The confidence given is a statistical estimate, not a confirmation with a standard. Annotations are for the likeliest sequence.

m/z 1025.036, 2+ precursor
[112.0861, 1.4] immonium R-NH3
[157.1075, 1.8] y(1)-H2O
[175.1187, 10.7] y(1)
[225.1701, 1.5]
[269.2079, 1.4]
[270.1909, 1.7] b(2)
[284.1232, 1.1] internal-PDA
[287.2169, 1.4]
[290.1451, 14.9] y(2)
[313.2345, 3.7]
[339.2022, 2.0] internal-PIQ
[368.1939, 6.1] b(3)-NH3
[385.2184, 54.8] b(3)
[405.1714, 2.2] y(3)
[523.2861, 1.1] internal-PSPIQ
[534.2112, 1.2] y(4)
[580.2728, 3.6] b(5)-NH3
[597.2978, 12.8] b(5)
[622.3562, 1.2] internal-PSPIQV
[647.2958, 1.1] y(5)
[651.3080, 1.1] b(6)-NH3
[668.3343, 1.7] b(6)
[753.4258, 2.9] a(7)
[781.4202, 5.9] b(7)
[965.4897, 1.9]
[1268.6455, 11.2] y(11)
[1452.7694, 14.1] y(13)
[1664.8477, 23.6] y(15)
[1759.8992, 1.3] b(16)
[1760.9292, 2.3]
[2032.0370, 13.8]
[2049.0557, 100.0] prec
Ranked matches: {"RLDPDAIPSPIQVIEDDR": "uncertain, 50%", "RIDPDAIPSPIQVIEDDR": "uncertain, 50%"}
Leucine and isoleucine cannot be told apart here.
Measured neutral mass: 2048.057 Da

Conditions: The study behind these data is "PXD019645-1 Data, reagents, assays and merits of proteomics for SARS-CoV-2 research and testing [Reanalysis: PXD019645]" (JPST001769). Digestion protease: trypsin. Instrument = Orbitrap Fusion Lumos.